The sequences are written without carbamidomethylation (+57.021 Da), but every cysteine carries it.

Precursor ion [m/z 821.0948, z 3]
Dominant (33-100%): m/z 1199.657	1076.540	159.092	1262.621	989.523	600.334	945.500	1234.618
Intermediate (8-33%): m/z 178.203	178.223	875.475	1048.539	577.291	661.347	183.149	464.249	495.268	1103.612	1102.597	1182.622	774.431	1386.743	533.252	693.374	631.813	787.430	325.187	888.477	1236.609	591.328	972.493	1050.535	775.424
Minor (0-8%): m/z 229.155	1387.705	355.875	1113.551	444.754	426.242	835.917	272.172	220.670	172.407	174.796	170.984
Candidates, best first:
1. RFICPLTGMWPINTLKCTPR [99%]
Calculated monoisotopic mass: 2460.2592 Da | Precursor mass error: +1.4 ppm | Matched intensity: 79% | Backbone bonds with an ion: 13 of 19 | Measured neutral mass: 2460.263 Da
Peak assignments: 1199.657 = y10, 1076.540 = b9, 159.092 = imm(W), 1262.621 = b10, 989.523 = y8, 600.334 = y10++, 945.500 = b8, 1234.618 = a10, 875.475 = y7, 1048.539 = a9, 577.291 = b4, 661.347 = y5, 464.249 = b8-H2O++, 495.268 = y8++, 1102.597 = y9, 774.431 = y6, 533.252 = y4, 693.374 = y11++, 631.813 = b10++, 787.430 = b6, 325.187 = internal PIN, 888.477 = b7, 591.328 = y10-H2O++, 972.493 = y8-NH3, 835.917 = b14-NH3++, 272.172 = y2

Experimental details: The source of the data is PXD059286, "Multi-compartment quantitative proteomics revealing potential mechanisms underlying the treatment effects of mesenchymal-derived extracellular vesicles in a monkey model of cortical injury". organism=Macaca mulatta. Experimental condition: material: depleted plasma; health: cortical injury of primary motor cortex; time: 14 days after injury (before second infusion). The digesting enzyme was trypsin. These are HCD spectra acquired on Orbitrap Fusion Lumos.